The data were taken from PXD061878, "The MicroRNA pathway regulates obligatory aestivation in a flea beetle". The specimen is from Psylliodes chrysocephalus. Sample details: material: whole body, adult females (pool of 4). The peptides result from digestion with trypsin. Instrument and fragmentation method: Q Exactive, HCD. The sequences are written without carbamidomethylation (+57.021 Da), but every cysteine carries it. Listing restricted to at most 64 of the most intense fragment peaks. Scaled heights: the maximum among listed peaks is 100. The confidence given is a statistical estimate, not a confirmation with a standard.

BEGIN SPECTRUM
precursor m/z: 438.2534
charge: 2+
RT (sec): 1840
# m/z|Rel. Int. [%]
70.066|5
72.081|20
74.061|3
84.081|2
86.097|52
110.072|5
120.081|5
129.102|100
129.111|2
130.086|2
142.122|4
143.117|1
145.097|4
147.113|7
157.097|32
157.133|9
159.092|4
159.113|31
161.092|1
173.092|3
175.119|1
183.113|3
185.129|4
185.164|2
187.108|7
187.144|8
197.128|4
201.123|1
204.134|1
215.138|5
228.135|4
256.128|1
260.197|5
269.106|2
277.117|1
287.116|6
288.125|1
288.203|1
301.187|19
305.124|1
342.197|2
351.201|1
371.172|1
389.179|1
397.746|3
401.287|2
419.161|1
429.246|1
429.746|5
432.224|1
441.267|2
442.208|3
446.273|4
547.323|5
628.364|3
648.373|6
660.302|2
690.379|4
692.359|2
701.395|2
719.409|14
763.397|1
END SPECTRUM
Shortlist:
1. GVATTWLK, probability 0.99
Monoisotopic mass: 874.4913 Da; Share of listed intensity explained: 63%; Cleavages seen: 6 of 7; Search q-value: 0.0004; Protein match: NADPH--cytochrome P450 reductase (PSYICH_LOCUS1634, A0A9P0CGC0); Residues: 510-517; Protein's organism: Psylliodes chrysocephalus; Residues whose order the peaks leave open: G1-V2
Assignments:
72.08	imm(V)
74.06	imm(T)
84.08	imm(K-NH3)
86.10	imm(L/I)
129.10	a2
130.09	y1-NH3
145.10	internal AT-CO
147.11	y1
157.10	b2
159.09	imm(W)
173.09	internal AT
228.14	b3
260.20	y2
351.20	y6-H2O++
371.17	internal TTW-H2O
389.18	internal TTW
429.25	parent-H2O++
446.27	y3
547.32	y4
648.37	y5
701.40	y6-H2O
719.41	y6